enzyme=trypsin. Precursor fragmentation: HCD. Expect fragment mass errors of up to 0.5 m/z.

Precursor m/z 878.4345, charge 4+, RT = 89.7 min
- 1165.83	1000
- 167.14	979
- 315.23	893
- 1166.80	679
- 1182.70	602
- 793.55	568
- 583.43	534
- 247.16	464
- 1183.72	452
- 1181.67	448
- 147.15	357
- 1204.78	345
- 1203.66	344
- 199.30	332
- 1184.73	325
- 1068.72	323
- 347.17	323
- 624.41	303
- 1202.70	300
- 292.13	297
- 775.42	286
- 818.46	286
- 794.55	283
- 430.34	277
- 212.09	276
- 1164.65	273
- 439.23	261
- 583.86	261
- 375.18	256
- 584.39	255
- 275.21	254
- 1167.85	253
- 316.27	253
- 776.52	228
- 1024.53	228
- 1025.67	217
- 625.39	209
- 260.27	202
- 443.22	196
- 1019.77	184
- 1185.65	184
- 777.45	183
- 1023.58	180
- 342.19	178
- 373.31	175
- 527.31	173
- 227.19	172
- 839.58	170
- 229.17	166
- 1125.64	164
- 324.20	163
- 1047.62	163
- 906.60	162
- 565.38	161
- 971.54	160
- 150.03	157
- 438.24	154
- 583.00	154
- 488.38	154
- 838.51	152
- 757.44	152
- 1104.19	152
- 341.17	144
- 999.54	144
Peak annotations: 147.15 y1, 167.14 a1, 260.27 y2, 292.13 b2, 373.31 y3, 488.38 y4, 583.43 y10^2 or y5-H2O, 818.46 b7, 1068.72 y9, 1164.65 a10 or b19-H2O^2, 1165.83 y10, 1166.80 y10 M+1
Candidate: [Carbamidomethyl]-HPPEDGKPNYLNC[Carbamidomethyl]YVYGFHPPQIEIDLLK
Probability: 0.20
Also possible: H[Carbamidomethyl]PPEDGKPNYLNC[Carbamidomethyl]YVYGFHPPQIEIDLLK [0.15]; another sequence or form [0.65]
These differ only in where the modification sits.